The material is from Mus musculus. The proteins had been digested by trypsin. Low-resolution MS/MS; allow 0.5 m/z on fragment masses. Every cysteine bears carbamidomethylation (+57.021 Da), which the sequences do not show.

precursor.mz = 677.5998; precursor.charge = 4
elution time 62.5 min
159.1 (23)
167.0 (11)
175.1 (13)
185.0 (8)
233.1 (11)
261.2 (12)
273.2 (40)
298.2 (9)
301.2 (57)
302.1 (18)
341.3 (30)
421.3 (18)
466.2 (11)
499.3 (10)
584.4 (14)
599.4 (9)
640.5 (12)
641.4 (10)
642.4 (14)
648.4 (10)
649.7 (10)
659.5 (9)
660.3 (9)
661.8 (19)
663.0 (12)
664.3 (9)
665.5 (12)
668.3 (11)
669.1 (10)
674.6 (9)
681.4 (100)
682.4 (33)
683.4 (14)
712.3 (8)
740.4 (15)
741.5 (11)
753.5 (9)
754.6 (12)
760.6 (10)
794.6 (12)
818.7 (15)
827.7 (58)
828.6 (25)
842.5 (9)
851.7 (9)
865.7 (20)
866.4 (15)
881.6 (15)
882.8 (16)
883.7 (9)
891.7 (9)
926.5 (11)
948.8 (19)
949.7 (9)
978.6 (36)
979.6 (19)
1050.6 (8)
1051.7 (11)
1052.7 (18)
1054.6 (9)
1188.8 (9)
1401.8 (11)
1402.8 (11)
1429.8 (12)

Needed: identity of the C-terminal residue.
Arginine, i.e. R.

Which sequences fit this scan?
HYPTPSGWQPPRDPLPSLPYFVR
Estimated probability: 0.99

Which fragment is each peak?
y(1)+ at 175.1, y(3)+ at 421.3, y(4)+ at 584.4, y(5)+ at 681.4, y(5)++ at 341.3, y(6)+ at 794.6, y(7)+ at 881.6, y(8)+ at 978.6, y(10)+ at 1188.8, y(14)++ at 827.7, y(15)++ at 891.7, b(2)+ at 301.2, b(4)+ at 499.3, b(7)+ at 740.4, b(8)+ at 926.5, b(9)+ at 1054.6, b(13)++ at 760.6, b(15)++ at 865.7, a(2)+ at 273.2, a(7)+ at 712.3, W immonium at 159.1, y(5)+ isotope at 682.4, y(8)+ isotope at 979.6

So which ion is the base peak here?
Ion: y(5)+. m/z: 681.4. Corresponds to the last 5 residues (PYFVR), charge 1+.

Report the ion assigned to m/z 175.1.
That peak, m/z 175.1, is y(1)+: the last residue (R), charge 1+.

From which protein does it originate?
Large ribosomal subunit protein mL49 (Mrpl49, Q9CQ40), residues 65 to 87.

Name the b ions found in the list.
b2, b4, b7, b8, b9, b13 and b15.